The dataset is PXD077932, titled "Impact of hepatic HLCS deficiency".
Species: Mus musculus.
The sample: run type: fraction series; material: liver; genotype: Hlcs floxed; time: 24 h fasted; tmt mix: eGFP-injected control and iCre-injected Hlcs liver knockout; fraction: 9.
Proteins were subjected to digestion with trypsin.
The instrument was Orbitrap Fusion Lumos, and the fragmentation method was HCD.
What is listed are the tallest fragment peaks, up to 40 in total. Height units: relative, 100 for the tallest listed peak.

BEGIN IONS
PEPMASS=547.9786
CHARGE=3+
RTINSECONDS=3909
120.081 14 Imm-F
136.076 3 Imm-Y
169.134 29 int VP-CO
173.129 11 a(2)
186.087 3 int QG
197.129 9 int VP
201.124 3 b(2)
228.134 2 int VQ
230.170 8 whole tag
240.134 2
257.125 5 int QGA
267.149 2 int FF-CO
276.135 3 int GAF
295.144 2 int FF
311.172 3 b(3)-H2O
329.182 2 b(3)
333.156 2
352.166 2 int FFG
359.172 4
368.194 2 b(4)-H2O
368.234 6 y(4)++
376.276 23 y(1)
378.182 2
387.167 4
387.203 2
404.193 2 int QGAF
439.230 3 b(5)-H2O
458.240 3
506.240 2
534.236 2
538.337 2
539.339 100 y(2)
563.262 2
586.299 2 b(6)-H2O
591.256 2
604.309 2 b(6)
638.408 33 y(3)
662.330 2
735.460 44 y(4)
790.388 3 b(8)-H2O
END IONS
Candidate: TVQGAFFGVPVYK(tmt)
Probability: 0.99
Modifications: a TMT 6/10/11-plex tag on K13 | Formula: C77[13C]4H121N16[15N]O19 | Theoretical neutral mass: 1640.9129 Da | Error: +0.6 ppm | Intensity explained: 92% | Cleavages seen: 7 of 12 | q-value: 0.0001 | From protein: Pregnancy zone protein (Pzp, Q61838) | Protein's organism: Mus musculus | Observed mass: 1640.914 Da | Order taken from the database: T1-V2, G4-F6, F7-V9